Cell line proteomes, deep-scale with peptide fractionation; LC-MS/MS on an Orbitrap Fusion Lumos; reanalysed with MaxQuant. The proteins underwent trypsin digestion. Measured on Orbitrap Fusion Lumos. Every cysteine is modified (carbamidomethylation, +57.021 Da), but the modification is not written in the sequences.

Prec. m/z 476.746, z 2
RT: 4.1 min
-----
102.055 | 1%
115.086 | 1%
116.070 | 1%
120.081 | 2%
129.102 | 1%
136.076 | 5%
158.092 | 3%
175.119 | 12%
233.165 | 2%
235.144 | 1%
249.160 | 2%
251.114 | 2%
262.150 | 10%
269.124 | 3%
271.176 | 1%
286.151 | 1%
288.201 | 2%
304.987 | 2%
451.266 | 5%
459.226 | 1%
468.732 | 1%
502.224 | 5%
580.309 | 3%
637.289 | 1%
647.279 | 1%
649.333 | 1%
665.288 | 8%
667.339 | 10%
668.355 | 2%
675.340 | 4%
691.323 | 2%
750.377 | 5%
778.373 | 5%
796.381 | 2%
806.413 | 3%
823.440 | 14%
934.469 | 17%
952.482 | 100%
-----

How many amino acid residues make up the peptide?
7 residues in total.

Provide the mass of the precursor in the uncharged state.
951.477 Da [(m/z − 1.00728) × 2].

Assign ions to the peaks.
a1 102.055 | immonium Y 136.076 | y1-17 158.092 | y1 175.119 | b2-17 269.124 | y2-17 271.176 | b2 286.151 | y2 288.201 | y3 451.266 | b4 502.224 | y4 580.309 | a5 637.289 | b5-18 647.279 | y5-18 649.333 | b5 665.288 | y5 667.339 | a6 750.377 | b6 778.373 | y6-17 806.413 | y6 823.440 | parent 952.482

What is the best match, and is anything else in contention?
ERSEYLR, high

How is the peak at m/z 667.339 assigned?
The signal at m/z 667.339 corresponds to y5, namely the last 5 residues (SEYLR), charge 1+.

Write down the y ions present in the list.
y1, y2, y3, y4, y5 and y6.